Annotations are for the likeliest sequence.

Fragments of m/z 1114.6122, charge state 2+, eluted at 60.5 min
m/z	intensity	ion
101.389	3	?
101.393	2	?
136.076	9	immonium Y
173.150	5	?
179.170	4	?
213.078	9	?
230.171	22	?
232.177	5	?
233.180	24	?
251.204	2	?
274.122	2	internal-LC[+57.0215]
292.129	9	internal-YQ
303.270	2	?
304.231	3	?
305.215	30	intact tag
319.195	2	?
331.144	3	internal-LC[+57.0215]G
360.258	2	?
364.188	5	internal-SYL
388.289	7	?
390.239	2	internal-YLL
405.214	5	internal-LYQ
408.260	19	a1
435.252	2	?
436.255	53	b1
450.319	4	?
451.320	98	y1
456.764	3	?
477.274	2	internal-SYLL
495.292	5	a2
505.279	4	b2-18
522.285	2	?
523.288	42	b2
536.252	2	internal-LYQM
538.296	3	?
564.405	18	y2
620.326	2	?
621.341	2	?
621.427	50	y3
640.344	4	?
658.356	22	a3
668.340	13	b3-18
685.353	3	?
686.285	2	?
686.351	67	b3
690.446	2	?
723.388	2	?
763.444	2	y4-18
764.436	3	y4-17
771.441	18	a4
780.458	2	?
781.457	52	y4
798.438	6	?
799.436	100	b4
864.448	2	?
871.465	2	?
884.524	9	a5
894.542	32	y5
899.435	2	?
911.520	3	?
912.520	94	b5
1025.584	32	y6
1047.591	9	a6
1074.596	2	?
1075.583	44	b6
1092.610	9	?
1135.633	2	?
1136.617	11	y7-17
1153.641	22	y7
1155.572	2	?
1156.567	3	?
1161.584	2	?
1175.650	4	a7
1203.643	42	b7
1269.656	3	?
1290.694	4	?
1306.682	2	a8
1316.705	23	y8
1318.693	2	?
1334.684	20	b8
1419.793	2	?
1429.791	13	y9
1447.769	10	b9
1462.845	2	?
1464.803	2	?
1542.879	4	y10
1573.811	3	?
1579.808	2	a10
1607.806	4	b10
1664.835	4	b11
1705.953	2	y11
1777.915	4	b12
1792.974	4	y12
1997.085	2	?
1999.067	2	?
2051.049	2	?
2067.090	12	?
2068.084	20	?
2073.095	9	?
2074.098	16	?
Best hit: [+304.2071]-MSYLLYQMLC[+57.0215]GIK[+304.2071], probability 0.99
PTMs: a TMTpro tag on the N-terminus, carbamidomethylation on C10 and a TMTpro tag on K13
Calculated monoisotopic mass: 2227.2064 Da
Precursor error: +1.5 ppm
Matched intensity: 81%
Bonds covered: 12 of 12
Neutral mass: 2227.210 Da
Order not fixed by the main ion series: none

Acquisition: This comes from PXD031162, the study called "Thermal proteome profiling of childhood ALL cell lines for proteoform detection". Organism(s): Homo sapiens. The sample: material: cells; health: childhood B cell precursor acute lymphoblastic leukemia; extract: soluble protein after heat treatment; fraction: 56. Digestion was done with trypsin. Data were collected with HCD fragmentation on Q Exactive HF.